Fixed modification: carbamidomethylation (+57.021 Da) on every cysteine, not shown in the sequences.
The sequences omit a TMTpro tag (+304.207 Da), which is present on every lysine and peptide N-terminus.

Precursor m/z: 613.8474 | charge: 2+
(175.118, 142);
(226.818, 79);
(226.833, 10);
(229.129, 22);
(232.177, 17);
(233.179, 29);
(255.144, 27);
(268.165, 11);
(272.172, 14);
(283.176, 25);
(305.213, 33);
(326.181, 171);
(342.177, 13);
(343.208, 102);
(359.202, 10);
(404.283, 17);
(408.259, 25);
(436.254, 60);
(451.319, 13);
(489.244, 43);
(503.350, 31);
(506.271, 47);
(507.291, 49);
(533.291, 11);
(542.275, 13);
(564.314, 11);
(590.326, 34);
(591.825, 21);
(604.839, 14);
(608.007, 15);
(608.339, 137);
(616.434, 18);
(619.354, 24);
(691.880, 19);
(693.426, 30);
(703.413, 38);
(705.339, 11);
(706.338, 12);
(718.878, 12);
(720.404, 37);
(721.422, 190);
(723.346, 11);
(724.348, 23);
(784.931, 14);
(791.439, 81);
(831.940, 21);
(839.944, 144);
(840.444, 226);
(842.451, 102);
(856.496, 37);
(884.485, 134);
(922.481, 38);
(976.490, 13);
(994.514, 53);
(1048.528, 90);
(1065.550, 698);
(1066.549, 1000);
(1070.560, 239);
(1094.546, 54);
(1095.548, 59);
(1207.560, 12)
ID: MATLYPAR (very high, 99%)
Modifications: only the fixed ones | Calculated mass: 1225.6814 Da | Error: -0.9 ppm | Cleavages seen: 6 of 7
Peak labels: y1 +R at 175.118 | y3 +PA at 343.208 | y4 +Y at 506.271 | y5 +L at 619.354 | y6 +T at 720.404 | y7 +A at 791.439 | b1 +M at 436.254 | b2 +A at 507.291 | b3 +T at 608.339 | b4 +L at 721.422 | b5 +Y at 884.485 | y2-NH3 at 229.129 | y3-NH3 at 326.181 | y4-NH3 at 489.244 | b3-H2O at 590.326 | b4-H2O at 703.413 | a1 at 408.259 | a4 at 693.426 | a5 at 856.496 | p-H2O++ at 604.839 | intact tag at 305.213

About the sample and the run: The protein sample was treated with trypsin for digestion. The instrument used was Orbitrap Fusion Lumos.